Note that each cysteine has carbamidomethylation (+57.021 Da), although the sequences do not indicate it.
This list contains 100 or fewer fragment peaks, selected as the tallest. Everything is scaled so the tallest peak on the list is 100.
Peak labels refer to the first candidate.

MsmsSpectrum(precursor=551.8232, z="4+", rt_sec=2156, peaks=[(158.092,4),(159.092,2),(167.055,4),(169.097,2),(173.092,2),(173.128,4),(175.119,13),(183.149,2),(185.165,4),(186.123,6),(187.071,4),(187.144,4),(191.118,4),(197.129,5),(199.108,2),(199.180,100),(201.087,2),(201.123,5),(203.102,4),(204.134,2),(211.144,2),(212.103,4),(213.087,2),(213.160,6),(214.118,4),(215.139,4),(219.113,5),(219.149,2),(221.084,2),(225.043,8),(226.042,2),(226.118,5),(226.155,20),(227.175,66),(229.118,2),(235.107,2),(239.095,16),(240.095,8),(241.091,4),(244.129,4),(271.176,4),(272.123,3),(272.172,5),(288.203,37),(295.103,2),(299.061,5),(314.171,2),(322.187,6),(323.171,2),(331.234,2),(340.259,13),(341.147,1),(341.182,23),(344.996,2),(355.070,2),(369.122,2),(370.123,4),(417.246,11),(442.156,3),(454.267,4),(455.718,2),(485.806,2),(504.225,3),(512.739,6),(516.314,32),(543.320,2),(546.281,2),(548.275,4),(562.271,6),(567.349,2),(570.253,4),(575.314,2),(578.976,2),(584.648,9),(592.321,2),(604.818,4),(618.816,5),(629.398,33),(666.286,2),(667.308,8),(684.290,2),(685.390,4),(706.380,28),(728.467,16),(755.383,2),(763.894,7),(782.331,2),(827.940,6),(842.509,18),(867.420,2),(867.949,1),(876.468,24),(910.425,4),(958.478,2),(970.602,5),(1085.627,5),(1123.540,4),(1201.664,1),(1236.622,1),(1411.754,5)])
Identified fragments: 175.119 y1, 288.203 y2, 417.246 y3, 516.314 y4, 629.398 y5, 728.467 y6, 842.509 y7, 970.602 y8, 485.806 y8^2, 1085.627 y9, 543.320 y9^2, 1411.754 y12, 706.380 y12^2, 763.894 y13^2, 827.940 y14^2, 876.468 y15^2, 584.648 y15^3, 227.175 b2, 340.259 b3, 158.092 y1-17, 271.176 y2-17, 592.321 y10-17^2, 755.383 y13-17^2, 867.949 y15-17^2, 331.234 b6-17^2, 199.180 a2, 183.149 LP-28 internal, 185.165 VI-28 internal, 186.123 NV-28 internal, 201.123 VE-28 internal, 211.144 LP internal, 212.103 PN internal, 213.087 DP internal, 213.160 VI internal, 214.118 NV internal, 226.155 PK internal, 229.118 VE internal, 244.129 KD internal, 341.182 PKD internal, 442.156 DPND internal, 454.267 LPKD internal, 570.253 PNDDK internal, 667.308 PKDPND internal, 684.290 PNDDKN internal
Sequences that fit:
  ILLLPKDPNDDKNVIVEIR (confidence 99%)
PTMs: none
Elemental formula: C99H170N26O30
Explained intensity: 74%
Backbone bonds with an ion: 15 of 18
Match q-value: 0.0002
Protein: Peptide chain release factor 1 (prfA, C7GGJ0)
Location: 97-115
Protein's organism: Roseburia intestinalis
Neutral mass: 2203.264 Da
Order not shown by the fragments: P8-D10

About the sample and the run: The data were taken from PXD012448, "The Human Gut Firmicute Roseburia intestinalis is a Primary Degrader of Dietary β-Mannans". Sample: Roseburia intestinalis L1-82. Sample details: strain: L1-82; genome: PRJNA30005; medium: YCFA with 0.5% acetylated galactoglucomannan; time: mid-exponential phase. Protease used: trypsin. Run on Q Exactive, fragmented with HCD.